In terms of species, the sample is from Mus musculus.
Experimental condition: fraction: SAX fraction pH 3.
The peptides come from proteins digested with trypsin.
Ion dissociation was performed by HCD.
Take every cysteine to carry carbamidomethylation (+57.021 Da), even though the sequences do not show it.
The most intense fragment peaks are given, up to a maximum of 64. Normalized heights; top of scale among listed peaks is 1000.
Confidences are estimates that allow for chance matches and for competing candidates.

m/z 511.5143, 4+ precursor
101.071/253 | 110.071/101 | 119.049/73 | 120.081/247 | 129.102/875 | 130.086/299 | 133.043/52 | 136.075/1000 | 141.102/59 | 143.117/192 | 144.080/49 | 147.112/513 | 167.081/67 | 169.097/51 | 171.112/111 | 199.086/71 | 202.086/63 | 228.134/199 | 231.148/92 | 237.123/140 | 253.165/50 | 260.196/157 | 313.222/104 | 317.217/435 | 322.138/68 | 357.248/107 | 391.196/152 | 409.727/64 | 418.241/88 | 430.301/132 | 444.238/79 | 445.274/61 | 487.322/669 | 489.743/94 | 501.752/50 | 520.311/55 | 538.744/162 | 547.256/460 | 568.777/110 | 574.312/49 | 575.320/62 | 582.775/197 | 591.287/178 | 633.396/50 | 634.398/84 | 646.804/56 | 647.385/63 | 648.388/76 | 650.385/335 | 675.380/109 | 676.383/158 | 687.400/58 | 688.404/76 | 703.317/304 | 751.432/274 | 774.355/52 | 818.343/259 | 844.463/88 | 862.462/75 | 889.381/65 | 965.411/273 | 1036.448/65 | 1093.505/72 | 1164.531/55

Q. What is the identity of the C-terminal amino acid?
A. Lysine (K).

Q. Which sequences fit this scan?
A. KFDLRASCDAQTYGIGLK (confidence 99%)

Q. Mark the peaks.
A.
m/z 101.071: immonium Q
m/z 120.081: immonium F
m/z 129.102: y1-H2O
m/z 130.086: y1-NH3
m/z 133.043: immonium C(cam)
m/z 136.075: immonium Y
m/z 143.117: internal GI-CO
m/z 147.112: y1
m/z 171.112: internal GI
m/z 228.134: internal GIG
m/z 260.196: y2
m/z 317.217: y3
m/z 322.138: internal TYG
m/z 391.196: b3
m/z 409.727: b7^2+
m/z 430.301: y4
m/z 487.322: y5
m/z 489.743: b8^2+
m/z 538.744: b9-NH3^2+
m/z 547.256: b9^2+
m/z 582.775: b10^2+
m/z 646.804: b11^2+
m/z 650.385: y6
m/z 751.432: y7
m/z 862.462: y8-NH3
m/z 1093.505: b9

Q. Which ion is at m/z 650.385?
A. Peak m/z 650.385 -> y6: the last 6 residues (YGIGLK), charge 1+.

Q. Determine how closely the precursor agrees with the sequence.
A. theoretical_mz=511.5137; error=+1.3 ppm.

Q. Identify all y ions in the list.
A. y1, y2, y3, y4, y5, y6 and y7.